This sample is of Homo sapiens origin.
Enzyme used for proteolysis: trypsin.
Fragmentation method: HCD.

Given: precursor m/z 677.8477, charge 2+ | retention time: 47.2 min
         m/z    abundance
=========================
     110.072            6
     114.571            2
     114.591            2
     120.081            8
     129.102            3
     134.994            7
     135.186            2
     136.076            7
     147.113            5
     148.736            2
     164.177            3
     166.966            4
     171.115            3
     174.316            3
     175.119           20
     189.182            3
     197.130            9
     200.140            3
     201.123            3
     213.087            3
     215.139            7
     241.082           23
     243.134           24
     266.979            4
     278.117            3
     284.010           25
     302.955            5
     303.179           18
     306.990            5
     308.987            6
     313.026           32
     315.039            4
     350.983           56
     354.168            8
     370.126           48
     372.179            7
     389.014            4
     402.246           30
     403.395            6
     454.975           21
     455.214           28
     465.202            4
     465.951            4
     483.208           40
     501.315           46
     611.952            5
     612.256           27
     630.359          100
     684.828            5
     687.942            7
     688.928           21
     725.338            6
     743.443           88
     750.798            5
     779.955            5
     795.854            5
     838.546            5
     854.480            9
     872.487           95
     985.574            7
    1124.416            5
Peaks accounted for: 175.119 [y1]; 303.179 [y2]; 402.246 [y3]; 501.315 [y4]; 630.359 [y5]; 743.443 [y6]; 872.487 [y7]; 985.574 [y8]; 241.082 [b2]; 370.126 [b3]; 483.208 [b4]; 612.256 [b5]; 725.338 [b6]; 854.480 [y7-H2O]; 465.202 [b4-H2O]; 213.087 [a2]; 455.214 [a4]; 215.139 [internal EI-CO]; 243.134 [internal EI]; 354.168 [internal EEI-H2O]; 372.179 [internal EEI]
What it could be:
- (pyro)-QEEIEIEVVQR: very high
PTMs: cyclisation to pyroglutamate on the N-terminus; Molecular formula: C58H95N15O22; Theoretical neutral mass: 1353.6776 Da; Error: +2.4 ppm; Precursor neutral mass: 1353.681 Da